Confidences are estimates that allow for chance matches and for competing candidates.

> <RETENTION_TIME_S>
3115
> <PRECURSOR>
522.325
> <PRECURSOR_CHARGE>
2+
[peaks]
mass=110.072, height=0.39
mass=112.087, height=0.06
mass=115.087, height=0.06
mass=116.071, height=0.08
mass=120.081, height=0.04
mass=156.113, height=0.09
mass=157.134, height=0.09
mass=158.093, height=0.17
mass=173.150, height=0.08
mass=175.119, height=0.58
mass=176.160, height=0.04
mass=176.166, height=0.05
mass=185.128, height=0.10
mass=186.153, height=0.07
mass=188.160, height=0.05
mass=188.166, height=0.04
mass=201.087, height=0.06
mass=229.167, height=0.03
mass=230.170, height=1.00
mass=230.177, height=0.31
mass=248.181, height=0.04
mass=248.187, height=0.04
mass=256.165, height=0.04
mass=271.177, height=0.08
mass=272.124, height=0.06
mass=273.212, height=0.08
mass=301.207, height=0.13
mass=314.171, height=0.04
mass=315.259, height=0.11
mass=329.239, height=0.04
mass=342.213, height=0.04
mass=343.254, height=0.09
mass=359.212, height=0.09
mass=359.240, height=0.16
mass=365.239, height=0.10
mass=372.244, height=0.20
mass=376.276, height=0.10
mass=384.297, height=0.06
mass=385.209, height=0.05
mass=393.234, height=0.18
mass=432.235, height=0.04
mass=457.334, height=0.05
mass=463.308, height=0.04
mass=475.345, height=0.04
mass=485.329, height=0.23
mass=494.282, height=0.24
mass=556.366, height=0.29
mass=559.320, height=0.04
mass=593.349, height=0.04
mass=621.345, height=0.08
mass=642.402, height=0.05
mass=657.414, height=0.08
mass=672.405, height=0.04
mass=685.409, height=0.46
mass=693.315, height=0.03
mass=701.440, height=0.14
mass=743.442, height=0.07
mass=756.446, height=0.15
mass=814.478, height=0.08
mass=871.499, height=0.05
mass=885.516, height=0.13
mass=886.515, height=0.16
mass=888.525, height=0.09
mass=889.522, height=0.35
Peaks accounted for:
175.119: y1
359.240: y3
559.320: y5
672.405: y6
743.442: y7
301.207: b1
372.244: b2
485.329: b3
556.366: b4
685.409: b5
756.446: b6
158.093: y1-NH3
271.177: y2-NH3
342.213: y3-NH3
273.212: a1
457.334: a3
657.414: a5
256.165: int. ALA
272.124: int. AEA
314.171: int. LAE
385.209: int. ALAE
112.087: R-NH3 immonium
230.170: tag ion
First choice: (tmt)-AALAEALR (99%)
Elemental formula: C43[13C]4H83N12[15N]O13; Share of listed intensity explained: 51%; Backbone bonds with an ion: 7 of 7; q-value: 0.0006; Measured neutral mass: 1042.635 Da; Order not fixed by the main ion series: none

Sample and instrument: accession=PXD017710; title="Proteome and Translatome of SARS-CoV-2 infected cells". Sample: Homo sapiens. The peptides result from digestion with trypsin. The mass spectrometer used was Q Exactive HF, with HCD as the fragmentation method.